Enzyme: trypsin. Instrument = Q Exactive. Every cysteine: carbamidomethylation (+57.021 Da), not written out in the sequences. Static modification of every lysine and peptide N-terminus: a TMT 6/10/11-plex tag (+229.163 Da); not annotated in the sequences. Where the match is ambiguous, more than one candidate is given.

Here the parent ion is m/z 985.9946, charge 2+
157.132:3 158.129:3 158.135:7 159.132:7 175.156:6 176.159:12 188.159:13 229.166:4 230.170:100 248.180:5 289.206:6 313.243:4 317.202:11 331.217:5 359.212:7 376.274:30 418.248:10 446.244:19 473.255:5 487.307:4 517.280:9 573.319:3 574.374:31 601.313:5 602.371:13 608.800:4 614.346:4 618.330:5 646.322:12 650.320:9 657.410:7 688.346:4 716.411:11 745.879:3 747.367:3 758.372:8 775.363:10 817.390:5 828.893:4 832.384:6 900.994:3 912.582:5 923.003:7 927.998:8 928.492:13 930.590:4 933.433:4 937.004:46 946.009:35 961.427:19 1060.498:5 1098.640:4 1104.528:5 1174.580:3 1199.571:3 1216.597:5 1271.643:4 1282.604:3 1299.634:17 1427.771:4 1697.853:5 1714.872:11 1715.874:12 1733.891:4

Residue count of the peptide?
Residue count: 13.

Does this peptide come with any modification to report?
Yes, record phosphorylation on T10.

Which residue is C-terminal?
Residue: lysine (K).

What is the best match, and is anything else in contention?
SEAEEGEVRT(+79.97)PTK
Confidence: firm, 99%
Not ruled out: nothing close

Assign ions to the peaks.
230.170 → intact tag
289.206 → a_1
317.202 → b_1
376.274 → y_1
418.248 → a_2
446.244 → b_2
517.280 → b_3
574.374 → y_3
608.800 → b_9++
614.346 → y_9-H3PO4++
618.330 → a_4
646.322 → b_4
650.320 → b_10-H3PO4++
657.410 → y_4-H3PO4
747.367 → a_5
775.363 → b_5
832.384 → b_6
912.582 → y_6-H3PO4
933.433 → a_7
937.004 → p-H3PO4++
961.427 → b_7
1060.498 → b_8
1098.640 → y_8-H3PO4
1199.571 → b_9-NH3
1216.597 → b_9
1299.634 → b_10-H3PO4
1427.771 → y_11-H3PO4

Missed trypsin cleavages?
1, located after R9.

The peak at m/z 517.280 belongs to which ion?
Peak at m/z 517.280, assigned b_3: the first 3 residues (SEA), charge 1+.